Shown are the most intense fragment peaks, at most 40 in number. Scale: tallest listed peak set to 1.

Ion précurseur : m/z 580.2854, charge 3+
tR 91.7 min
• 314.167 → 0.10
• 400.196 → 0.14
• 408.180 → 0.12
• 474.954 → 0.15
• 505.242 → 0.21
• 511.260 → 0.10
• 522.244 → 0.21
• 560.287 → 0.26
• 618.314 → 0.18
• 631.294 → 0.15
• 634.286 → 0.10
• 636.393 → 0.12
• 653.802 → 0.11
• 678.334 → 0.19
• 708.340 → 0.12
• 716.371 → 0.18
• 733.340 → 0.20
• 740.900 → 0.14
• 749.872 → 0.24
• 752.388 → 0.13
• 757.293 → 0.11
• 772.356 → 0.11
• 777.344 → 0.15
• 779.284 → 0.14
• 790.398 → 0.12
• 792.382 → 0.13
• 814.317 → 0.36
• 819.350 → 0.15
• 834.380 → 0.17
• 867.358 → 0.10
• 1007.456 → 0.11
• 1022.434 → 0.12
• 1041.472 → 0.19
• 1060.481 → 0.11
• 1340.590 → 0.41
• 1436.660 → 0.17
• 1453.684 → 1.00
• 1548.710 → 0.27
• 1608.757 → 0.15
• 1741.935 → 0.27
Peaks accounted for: y4 (505.242) | y5 (618.314) | y6 (733.340) | y7 (834.380) | b6 (678.334) | b7 (792.382) | y3-H2O (400.196) | y9-H2O^2 (522.244) | y14-NH3 (1608.757)
Candidate: LQLEAVNITDLSENR and an aluminium ion in place of three protons (+23.958 Da), position not fixed by the fragments
How sure: low, 40%
Alternatives: none close

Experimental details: The specimen is from Homo sapiens. Conditions of this sample: material: esophageal biopsy. Cleavage enzyme: trypsin. Instrument = timsTOF Pro 2.